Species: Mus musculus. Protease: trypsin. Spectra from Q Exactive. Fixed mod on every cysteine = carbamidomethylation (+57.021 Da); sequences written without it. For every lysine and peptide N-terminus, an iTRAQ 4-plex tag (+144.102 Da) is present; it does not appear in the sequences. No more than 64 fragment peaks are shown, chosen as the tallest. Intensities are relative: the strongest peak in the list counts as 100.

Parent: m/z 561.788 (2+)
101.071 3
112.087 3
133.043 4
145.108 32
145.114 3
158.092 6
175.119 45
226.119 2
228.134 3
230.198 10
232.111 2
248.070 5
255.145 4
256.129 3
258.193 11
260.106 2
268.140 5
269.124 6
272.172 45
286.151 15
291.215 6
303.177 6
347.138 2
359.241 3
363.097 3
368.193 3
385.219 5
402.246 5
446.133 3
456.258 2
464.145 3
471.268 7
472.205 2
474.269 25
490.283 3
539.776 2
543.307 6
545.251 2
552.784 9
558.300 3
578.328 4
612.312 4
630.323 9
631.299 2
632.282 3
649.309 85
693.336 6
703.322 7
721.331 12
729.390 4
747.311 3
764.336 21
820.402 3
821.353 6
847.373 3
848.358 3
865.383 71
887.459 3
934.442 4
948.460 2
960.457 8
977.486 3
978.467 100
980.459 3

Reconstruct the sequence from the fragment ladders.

The precursor's neutral mass is 1121.561 Da, given m/z 561.788 and charge 2+.

Start at 19.018 (water plus a proton) and follow the y series from the C-terminus:
y1 175.119: +156.101 = R
y2 303.177: +128.058 = Q
y3 402.246: +99.069 = V
y5 649.309: +247.063 = a gap, perhaps C(+57.02) + S
y6 764.336: +115.027 = D
y7 865.383: +101.047 = T
Difference between MH+ and the last y ion: 257.19 = L/I with the terminal +144.10

Reading from the N-terminal end, the b series starts at a proton (1.007):
b1 258.193: +257.186 = L/I with the terminal +144.10
b2 359.241: +101.048 = T
b3 474.269: +115.028 = D
b5 721.331: +247.062 = a gap, perhaps C(+57.02) + S
b6 820.402: +99.071 = V
b7 948.460: +128.058 = Q
MH+ - H2O - last b ion: 156.10 = R

Combined: LTD{247.062}VQR. These steps give only the mass of each gap. Read L as L or I.

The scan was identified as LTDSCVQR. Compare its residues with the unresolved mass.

247.062: SC(cam), 247.063 by calculation
Total: 1121.562 Da calculated, 1121.561 Da from the precursor.

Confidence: near certain
Fragment assignments:
ion	m/z
y1 +R	175.12
y2 +Q	303.18
y3 +V	402.25
y5 +SC	649.31
y6 +D	764.34
y7 +T	865.38
b1 +L	258.19
b2 +T	359.24
b3 +D	474.27
b5 +SC	721.33
b6 +V	820.40
b7 +Q	948.46
y1-NH3	158.09
y2-NH3	286.15
y3-NH3	385.22
y4-NH3	545.25
y5-H2O	631.30
y5-NH3	632.28
y6-NH3	747.31
y7-H2O	847.37
y7-NH3	848.36
b3-H2O	456.26
b5-H2O	703.32
a1	230.20
a5	693.34
precursor-H2O²⁺	552.78
int(VQ)	228.13
int(CV-CO)	232.11
int(SC)	248.07
int(CV)	260.11
int(SCV)	347.14
int(DSC)	363.10
int(TDSC)	464.15
imm(Q)	101.07
imm(R-NH3)	112.09
imm(C(cam))	133.04
whole tag	145.11